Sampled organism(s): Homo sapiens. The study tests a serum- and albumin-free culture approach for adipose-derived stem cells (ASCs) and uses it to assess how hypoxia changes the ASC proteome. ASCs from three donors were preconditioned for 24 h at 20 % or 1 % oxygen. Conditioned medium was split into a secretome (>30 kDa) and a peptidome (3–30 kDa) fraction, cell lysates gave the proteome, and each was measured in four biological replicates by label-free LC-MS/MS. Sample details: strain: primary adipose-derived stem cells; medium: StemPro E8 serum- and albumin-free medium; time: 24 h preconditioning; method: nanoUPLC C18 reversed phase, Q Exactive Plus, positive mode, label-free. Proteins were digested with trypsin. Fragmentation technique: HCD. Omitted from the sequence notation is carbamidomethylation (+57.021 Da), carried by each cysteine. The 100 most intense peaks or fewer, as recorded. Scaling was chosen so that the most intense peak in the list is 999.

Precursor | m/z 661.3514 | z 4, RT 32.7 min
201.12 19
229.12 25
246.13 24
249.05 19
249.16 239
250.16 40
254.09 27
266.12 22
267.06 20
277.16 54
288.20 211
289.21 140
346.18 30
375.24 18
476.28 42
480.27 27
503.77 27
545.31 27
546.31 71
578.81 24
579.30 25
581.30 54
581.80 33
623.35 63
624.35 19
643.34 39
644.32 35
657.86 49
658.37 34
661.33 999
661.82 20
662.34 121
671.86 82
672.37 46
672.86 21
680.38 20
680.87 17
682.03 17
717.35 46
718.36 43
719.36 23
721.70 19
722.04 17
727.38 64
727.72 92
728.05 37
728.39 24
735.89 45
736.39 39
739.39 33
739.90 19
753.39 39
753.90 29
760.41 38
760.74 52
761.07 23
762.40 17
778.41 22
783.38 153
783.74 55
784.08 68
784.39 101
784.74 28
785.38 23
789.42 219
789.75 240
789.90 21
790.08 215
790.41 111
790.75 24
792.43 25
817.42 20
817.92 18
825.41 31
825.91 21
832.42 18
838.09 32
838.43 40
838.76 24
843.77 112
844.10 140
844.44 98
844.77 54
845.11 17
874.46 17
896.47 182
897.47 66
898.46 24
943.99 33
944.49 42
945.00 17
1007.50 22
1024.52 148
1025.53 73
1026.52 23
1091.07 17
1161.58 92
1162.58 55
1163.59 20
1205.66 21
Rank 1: LYSVHRPVKQCIHQLCFTSLR 99%
PTMs: only the fixed ones
Theoretical neutral mass: 2641.3734 Da
Precursor mass error: +1.2 ppm
Explained intensity: 54%
Cleavages seen: 13 of 20
Protein match: Microfibrillar-associated protein 5 (MFAP5, Q13361)
Protein's organism: Homo sapiens
Observed mass: 2641.376 Da
Order not shown by the fragments: H5-R6, P7-I12, L20-R21
Matched peaks:
789.75,y19(3+) iso1
249.16,a2
789.42,y19(3+)
790.08,y19(3+) iso2
288.20,y2
896.47,y7
783.38,y6
1024.52,y8
844.10,y20(3+) iso1
843.77,y20(3+)
790.41,y19(3+) iso3
844.44,y20(3+) iso2
1161.58,y9
727.72,y17(3+) iso1
1025.53,y8 iso1
897.47,y7 iso1
727.38,y17(3+)
623.35,y5
1162.58,y9 iso1
844.77,y20(3+) iso3
277.16,b2
581.30,y9(2+)
760.74,y18(3+) iso1
476.28,y4
944.49,y15(2+) iso1
250.16,a2 iso1
760.41,y18(3+)
728.05,y17(3+) iso2
581.80,y9(2+) iso1
739.39,b6-NH3
943.99,y15(2+)
346.18,b3-H2O
503.77,y8-H2O(2+)
480.27,SVHR internal
728.39,y17(3+) iso3
761.07,y18(3+) iso2
1026.52,y8 iso2
266.12,HQ internal
1007.50,y8-NH3
1163.59,y9 iso2
201.12,SL internal
624.35,y5 iso1
375.24,y3
945.00,y15(2+) iso2